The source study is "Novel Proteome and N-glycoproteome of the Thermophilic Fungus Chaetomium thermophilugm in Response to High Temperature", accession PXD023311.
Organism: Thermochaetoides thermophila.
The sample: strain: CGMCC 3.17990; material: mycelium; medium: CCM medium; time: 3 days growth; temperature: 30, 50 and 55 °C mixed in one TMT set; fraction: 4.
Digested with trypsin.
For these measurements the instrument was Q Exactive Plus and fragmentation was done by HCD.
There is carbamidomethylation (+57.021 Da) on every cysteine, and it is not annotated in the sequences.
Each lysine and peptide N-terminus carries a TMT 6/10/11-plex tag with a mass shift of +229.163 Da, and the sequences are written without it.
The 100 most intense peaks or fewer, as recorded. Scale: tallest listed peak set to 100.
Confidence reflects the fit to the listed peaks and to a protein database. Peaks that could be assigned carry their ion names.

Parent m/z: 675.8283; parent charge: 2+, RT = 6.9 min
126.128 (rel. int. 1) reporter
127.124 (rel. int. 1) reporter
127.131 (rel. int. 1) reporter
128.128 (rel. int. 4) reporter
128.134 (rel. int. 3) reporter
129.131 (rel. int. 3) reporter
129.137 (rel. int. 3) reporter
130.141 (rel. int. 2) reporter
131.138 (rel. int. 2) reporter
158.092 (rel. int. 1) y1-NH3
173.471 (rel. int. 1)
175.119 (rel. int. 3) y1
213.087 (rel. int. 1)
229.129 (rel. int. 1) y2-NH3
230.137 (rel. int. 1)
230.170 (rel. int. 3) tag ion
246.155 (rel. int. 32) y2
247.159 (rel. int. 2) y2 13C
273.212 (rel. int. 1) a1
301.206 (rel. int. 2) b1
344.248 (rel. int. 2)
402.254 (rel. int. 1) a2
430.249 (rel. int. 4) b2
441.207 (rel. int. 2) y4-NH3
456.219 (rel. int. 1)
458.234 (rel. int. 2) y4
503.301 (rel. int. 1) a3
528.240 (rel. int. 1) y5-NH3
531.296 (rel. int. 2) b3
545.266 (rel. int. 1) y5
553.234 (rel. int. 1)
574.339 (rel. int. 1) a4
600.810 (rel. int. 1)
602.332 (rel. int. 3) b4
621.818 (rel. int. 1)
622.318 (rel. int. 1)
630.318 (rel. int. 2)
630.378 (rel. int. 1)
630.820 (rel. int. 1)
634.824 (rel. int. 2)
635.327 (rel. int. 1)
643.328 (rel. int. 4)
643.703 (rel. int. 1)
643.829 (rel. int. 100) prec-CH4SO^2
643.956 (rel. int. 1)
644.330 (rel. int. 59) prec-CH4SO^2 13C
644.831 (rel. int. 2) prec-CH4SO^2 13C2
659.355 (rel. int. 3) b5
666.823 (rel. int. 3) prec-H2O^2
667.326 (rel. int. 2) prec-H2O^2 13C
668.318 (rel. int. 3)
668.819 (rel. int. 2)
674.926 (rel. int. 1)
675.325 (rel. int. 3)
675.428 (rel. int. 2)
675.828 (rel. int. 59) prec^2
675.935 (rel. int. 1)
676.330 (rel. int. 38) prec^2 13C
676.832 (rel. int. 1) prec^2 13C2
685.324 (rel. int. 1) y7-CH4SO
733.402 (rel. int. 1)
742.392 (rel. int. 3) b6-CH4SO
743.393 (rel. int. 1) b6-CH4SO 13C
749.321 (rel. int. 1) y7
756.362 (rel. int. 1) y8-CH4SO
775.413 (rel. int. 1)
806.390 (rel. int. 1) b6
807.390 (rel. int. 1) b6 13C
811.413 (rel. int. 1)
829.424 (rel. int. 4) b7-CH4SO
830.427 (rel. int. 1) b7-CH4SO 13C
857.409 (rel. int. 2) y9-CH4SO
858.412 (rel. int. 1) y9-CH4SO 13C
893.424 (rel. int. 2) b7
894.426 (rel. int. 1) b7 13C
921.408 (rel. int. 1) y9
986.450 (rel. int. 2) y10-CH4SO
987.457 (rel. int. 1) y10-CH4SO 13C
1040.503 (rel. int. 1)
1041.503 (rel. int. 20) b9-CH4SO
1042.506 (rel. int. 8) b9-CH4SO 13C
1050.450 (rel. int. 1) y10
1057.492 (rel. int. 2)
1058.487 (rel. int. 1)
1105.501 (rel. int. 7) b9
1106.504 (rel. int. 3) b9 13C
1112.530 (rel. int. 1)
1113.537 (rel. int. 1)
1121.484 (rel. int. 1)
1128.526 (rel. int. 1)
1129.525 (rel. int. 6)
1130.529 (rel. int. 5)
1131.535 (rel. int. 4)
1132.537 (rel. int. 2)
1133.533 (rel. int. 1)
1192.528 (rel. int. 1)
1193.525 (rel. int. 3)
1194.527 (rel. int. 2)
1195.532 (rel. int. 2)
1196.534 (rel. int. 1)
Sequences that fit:
1. AETAGM(ox)SPDAR | 0.99
PTMs: oxidation on M6
Molecular formula: C51[13C]4H92N15[15N]O21S
Monoisotopic mass: 1349.6448 Da
Bond coverage: 9 of 10
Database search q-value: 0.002
Protein: Uncharacterized protein (CTHT_0015110, G0S1W9)
Species: Chaetomium thermophilum
Order not shown by the fragments: P8-D9